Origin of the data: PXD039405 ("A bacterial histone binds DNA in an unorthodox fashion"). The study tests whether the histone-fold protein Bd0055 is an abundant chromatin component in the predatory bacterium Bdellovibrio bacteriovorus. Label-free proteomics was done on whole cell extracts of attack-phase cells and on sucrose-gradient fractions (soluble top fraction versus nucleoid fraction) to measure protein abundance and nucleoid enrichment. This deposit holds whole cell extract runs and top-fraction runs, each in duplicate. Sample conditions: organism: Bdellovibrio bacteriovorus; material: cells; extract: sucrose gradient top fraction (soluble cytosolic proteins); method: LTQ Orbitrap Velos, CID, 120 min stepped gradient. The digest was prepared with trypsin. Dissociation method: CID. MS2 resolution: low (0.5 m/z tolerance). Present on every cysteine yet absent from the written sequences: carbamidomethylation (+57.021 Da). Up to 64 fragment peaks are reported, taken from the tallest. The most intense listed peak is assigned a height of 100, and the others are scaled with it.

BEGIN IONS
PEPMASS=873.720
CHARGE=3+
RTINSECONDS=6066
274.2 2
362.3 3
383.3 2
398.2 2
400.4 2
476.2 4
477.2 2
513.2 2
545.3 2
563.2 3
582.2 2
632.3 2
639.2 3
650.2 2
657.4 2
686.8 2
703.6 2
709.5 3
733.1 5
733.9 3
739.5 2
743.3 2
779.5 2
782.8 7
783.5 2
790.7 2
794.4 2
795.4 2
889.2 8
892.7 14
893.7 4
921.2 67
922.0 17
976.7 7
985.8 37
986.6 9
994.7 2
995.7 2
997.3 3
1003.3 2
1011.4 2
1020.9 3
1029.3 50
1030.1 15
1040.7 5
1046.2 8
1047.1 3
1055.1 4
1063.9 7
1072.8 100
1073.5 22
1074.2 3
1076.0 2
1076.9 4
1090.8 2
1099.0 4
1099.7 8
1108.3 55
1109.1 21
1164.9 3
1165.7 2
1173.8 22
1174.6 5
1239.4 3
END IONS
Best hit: AAMMASSEGGM[Oxidation]DIEEVAEHNPDAIK, 99%
Modifications: oxidation on M11; Backbone bonds with an ion: 11 of 24; Source protein: Succinate--CoA ligase [ADP-forming] subunit beta (sucC, Q6MGW1); Measured neutral mass: 2618.138 Da; Order not fixed by the main ion series: G10-M11, I13-V16, A17-K25
Peak identities: 1072.8 y20++, 921.2 y17++, 1108.3 y21++, 1029.3 y19++, 985.8 y18++, 1173.8 y22++, 892.7 y16++, 733.1 y13++, 1040.7 b11+, 1239.4 y23++, 790.7 y14++, 994.7 y9+